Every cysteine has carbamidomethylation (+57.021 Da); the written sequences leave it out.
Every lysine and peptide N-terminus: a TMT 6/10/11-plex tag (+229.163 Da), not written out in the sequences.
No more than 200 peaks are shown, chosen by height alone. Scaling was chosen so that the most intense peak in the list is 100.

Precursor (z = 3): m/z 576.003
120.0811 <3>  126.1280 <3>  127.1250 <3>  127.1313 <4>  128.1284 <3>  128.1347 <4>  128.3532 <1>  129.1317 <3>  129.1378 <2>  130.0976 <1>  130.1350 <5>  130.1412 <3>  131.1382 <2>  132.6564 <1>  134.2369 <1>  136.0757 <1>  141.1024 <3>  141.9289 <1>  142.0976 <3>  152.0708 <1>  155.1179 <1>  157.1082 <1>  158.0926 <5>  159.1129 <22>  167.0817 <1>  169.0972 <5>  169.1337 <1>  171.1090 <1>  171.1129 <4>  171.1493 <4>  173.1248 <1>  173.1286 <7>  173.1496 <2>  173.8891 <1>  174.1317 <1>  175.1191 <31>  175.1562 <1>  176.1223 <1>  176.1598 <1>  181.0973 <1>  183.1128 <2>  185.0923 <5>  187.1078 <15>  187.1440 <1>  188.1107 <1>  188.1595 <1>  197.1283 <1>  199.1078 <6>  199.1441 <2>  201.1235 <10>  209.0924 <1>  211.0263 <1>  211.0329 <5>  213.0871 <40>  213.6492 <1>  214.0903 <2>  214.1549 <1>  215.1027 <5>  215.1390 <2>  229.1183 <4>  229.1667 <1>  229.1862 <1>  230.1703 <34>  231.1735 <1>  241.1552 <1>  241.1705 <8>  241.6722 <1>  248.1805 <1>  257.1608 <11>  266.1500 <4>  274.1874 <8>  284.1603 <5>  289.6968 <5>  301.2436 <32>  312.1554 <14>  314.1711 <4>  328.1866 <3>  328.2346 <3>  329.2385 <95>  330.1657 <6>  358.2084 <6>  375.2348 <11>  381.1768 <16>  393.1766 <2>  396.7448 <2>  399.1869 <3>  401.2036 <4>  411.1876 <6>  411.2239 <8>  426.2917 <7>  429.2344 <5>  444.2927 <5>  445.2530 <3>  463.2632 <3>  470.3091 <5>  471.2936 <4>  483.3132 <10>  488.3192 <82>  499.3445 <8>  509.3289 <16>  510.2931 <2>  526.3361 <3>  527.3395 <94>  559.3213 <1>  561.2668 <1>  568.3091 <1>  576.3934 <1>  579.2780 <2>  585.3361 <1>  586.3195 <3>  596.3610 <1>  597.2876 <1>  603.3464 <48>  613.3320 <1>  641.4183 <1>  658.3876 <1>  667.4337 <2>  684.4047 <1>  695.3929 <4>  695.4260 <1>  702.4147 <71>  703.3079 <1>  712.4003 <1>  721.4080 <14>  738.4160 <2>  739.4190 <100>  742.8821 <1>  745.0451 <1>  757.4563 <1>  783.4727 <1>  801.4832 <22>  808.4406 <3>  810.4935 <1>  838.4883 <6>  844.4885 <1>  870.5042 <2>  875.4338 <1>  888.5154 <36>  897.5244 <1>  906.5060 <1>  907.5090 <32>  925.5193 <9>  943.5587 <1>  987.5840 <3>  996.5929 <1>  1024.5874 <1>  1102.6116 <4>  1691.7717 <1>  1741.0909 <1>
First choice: VPTPDVSVVDLTVR
ID confidence: 99%
Modified residues: only the fixed ones
Formula: C74[13C]4H133N18[15N]O24
Explained intensity: 88%
Cleavages seen: 13 of 13
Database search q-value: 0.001
Precursor neutral mass: 1724.987 Da
Annotated peaks:
reporter ion 126.1280
reporter ion 127.1250
reporter ion 127.1313
reporter ion 128.1284
reporter ion 128.1347
reporter ion 129.1317
reporter ion 129.1378
reporter ion 130.1350
reporter ion 130.1412
reporter ion 131.1382
y1-H2O 157.1082
y1-NH3 158.0926
internal VS-CO 159.1129
internal VS-H2O 169.0972
internal PT-CO 171.1129
internal VV-CO 171.1493
internal TV-CO 173.1286
internal TV-CO+i 174.1317
y1 175.1191
y1+i 176.1223
internal PT-H2O 181.0973
internal TV-H2O 183.1128
internal PD-CO 185.0923
internal VS 187.1078
internal LT-CO 187.1440
internal VS+i 188.1107
internal LT-H2O 197.1283
internal PT 199.1078
internal VV 199.1441
internal TV 201.1235
internal PD 213.0871
internal PD+i 214.0903
internal DV 215.1027
internal LT 215.1390
internal DL 229.1183
tag ion 230.1703
tag ion+i 231.1735
y2-NH3 257.1608
y2 274.1874
a1 301.2436
internal PDV 312.1554
internal VVD 314.1711
internal VDL 328.1866
b1 329.2385
internal DLT 330.1657
y3-NH3 358.2084
y3 375.2348
internal PDVS 399.1869
internal DVSV 401.2036
internal PTPD 411.1876
b2 426.2917
internal VDLT 429.2344
y4-H2O 470.3091
y4-NH3 471.2936
y4 488.3192
a3 499.3445
b3-H2O 509.3289
b3 527.3395
y5-H2O 585.3361
y5-NH3 586.3195
internal PTPDVS 597.2876
y5 603.3464
y6-H2O 684.4047
y6 702.4147
b5-H2O 721.4080
b5 739.4190
y7-H2O 783.4727
y7 801.4832
a6 810.4935
b6 838.4883
y8-H2O 870.5042
y8 888.5154
a7 897.5244
b7-H2O 907.5090
b7 925.5193
y9 987.5840
a8 996.5929
b8 1024.5874
y10 1102.6116

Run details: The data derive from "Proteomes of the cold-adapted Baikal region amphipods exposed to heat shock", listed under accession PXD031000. The sample: organism: Eulimnogammarus verrucosus; material: whole body; mixed conditions: heat shock (24.6 °C, 24 h), control 6 °C before and after exposition, pooled reference. Protease: trypsin. Mass spectrometer used: Q Exactive. These are deconvoluted peaks, so an ion of higher charge, the precursor included, can appear at its 1+ m/z.